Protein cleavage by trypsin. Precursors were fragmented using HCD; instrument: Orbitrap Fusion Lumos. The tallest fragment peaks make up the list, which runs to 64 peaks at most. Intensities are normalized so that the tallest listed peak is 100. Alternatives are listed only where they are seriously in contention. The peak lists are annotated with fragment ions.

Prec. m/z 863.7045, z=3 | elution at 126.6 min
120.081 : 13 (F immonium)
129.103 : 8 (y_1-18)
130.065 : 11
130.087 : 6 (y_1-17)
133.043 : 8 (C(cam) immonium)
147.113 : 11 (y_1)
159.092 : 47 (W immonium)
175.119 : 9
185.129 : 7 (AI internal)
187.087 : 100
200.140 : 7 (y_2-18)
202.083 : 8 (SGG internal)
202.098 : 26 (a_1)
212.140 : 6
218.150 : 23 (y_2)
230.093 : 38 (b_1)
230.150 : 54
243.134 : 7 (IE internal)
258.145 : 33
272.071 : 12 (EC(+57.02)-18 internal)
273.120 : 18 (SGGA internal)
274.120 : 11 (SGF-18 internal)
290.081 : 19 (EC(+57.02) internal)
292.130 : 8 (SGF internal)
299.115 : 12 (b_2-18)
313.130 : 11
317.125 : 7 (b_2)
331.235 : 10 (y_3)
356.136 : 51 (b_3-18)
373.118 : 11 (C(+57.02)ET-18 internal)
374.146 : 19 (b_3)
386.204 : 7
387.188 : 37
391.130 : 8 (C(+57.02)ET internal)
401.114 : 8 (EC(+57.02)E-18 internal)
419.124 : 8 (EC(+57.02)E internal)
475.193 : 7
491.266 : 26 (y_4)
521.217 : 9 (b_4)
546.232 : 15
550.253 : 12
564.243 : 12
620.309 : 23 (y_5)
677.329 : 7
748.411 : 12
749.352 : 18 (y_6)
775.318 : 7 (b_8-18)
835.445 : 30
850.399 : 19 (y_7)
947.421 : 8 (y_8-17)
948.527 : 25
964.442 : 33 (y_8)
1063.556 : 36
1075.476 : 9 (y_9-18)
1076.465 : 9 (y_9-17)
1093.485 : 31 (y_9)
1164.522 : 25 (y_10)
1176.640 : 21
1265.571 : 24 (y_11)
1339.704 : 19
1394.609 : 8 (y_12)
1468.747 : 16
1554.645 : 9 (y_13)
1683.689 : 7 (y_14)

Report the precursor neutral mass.
2588.092 Da, obtained as 3 × (m/z − 1.00728).

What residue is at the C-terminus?
That is lysine (K).

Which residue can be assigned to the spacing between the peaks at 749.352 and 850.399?
The distance between the peaks is 101.047, which fits the residue mass of threonine (T), 101.048.

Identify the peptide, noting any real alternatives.
(+43.01)-WSGFSGGAIEC(+57.02)ETAENTEEC(+57.02)IAK (strong)

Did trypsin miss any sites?
It has none.